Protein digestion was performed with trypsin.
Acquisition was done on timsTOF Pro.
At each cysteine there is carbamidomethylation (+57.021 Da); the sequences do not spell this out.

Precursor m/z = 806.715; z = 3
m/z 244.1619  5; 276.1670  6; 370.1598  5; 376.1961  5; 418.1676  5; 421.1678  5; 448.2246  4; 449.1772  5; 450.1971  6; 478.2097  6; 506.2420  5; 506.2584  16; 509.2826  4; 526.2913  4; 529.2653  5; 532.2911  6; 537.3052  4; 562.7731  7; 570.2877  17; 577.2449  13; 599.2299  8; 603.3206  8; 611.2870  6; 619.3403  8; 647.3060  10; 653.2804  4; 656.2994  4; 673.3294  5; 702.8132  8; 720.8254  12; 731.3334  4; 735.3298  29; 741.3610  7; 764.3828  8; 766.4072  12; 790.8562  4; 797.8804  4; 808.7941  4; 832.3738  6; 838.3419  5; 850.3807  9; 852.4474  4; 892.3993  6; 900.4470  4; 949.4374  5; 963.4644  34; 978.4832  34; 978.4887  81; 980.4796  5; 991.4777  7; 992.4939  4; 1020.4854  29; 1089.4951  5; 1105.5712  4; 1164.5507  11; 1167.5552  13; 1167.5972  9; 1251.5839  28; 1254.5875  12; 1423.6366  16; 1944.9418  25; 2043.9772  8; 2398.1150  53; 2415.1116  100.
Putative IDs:
1. FKQQASCLGFSGEPDFIFDPK | very strong
Mods: only the fixed ones
Chemical formula: C111H160N26O33S
Calculated mass: 2417.1362 Da
Matched intensity: 47%
Backbone bonds with an ion: 14 of 20
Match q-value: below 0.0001
From protein: Apolipoprotein M (LOC116050960, A0A8D0ASB1)
Order not fixed by the main ion series: F1-K2, S6-C7, P14-D15, F18-D19, P20-K21
Ions assigned:
- y2, 244.16
- b2, 276.17
- int FSGE, 421.17
- int CLGF, 478.21
- y4, 506.26
- b4, 532.29
- b5, 603.32
- y5, 619.34
- b12-18^2, 647.31
- b12^2, 656.30
- b6-17, 673.33
- b13^2, 720.83
- int PDFIFD, 735.33
- y6, 766.41
- b7-18, 832.37
- b7, 850.38
- b8, 963.46
- y8, 978.49
- a9, 992.49
- b9, 1020.49
- y10, 1164.55
- b10, 1167.56
- y11, 1251.58
- b11, 1254.59
- b13-17, 1423.64